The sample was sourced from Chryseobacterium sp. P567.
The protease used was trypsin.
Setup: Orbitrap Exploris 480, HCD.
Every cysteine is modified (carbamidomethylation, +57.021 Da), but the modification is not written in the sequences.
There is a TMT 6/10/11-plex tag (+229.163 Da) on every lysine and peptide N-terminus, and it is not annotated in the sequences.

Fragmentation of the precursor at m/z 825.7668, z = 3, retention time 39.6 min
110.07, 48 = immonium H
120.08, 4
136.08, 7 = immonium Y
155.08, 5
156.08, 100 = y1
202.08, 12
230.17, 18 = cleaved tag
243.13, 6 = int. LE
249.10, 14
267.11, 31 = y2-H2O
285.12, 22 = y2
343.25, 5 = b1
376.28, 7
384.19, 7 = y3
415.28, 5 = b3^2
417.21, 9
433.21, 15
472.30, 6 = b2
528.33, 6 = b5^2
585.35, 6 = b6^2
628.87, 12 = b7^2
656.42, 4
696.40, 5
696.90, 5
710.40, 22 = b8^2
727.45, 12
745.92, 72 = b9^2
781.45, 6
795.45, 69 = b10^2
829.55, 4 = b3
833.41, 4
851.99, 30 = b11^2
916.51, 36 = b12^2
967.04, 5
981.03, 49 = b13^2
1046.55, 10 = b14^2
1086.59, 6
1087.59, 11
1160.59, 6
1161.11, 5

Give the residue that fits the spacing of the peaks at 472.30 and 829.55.
Peak-to-peak difference 357.25; matches lysine (K) with a TMT 6/10/11-plex tag, residue mass 357.26.

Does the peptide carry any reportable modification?
No reportable modification.

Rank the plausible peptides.
IEKPENSYAVLEEMVEH - 99%

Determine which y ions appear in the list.
y1, y2 and y3.